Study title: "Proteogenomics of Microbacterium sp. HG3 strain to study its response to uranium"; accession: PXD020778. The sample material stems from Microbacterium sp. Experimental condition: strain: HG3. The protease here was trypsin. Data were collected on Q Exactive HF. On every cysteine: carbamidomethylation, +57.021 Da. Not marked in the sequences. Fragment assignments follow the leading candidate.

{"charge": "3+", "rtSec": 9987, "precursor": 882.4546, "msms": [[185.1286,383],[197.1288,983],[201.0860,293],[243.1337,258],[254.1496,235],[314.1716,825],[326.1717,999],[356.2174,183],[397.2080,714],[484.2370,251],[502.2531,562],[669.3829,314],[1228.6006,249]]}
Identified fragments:
- y(5), 502.2531
- b(2) +IA, 185.1286
- b(3) +E, 314.1716
- b(6) +LEI, 669.3829
- b(11), 1228.6006
- y(5)-H2O, 484.2370
- int PV, 197.1288
- int AE, 201.0860
- int EL, 243.1337
- int PVE, 326.1717
- int LEI, 356.2174
- int APVE, 397.2080
Match: IAELEITEAEEFAVTAIELAPVEAS (low)
Precursor neutral mass: 2644.342 Da